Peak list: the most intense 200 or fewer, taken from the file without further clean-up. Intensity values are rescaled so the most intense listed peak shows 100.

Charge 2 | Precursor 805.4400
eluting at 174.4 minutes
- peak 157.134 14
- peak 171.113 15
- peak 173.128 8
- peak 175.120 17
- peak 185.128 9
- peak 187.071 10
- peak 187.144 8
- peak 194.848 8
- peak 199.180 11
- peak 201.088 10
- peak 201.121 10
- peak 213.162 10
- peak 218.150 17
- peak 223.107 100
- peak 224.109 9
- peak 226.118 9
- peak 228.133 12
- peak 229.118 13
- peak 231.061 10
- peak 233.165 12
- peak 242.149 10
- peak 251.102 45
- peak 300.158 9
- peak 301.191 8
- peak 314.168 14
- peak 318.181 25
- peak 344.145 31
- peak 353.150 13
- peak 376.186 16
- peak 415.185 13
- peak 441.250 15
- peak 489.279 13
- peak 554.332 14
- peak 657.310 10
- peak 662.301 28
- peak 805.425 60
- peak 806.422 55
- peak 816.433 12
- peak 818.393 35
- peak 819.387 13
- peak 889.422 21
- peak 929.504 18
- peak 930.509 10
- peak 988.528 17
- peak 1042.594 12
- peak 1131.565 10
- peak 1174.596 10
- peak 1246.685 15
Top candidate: SYLGFILFDLFFK, probability 99%
Precursor mass error: +3.9 ppm
Bonds covered: 7 of 12
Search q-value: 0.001
Organism: Cupriavidus metallidurans
Residues whose order the peaks leave open: S1-Y2, G4-F5, F8-D9, F11-K13
Fragment ions:
ion	m/z
a(2)	223.11
a(2) M+1	224.11
b(2)	251.10
internal-LGF	318.18
internal-LFD	376.19
y(3)	441.25
y(4)	554.33
y(6)	816.43
y(7)	929.50
y(7) M+1	930.51
y(8)	1042.59
y(10)	1246.69
Likely interfering peptide: DDLAELAVDELVELAGVGEEEAK (3+, m/z 805.40): y(2) 218.15, b(2) 231.06, b(3) 344.15, b(6) 657.31, y(6) 662.30, y(8) 818.39, y(9) 889.42

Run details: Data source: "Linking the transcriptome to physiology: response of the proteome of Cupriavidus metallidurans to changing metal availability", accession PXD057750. Sample organism: Cupriavidus metallidurans CH34. Experimental condition: medium: Tris-buffered mineral salt medium with sodium gluconate. The peptides result from digestion with trypsin. Measured on Orbitrap Exploris 480 (HCD).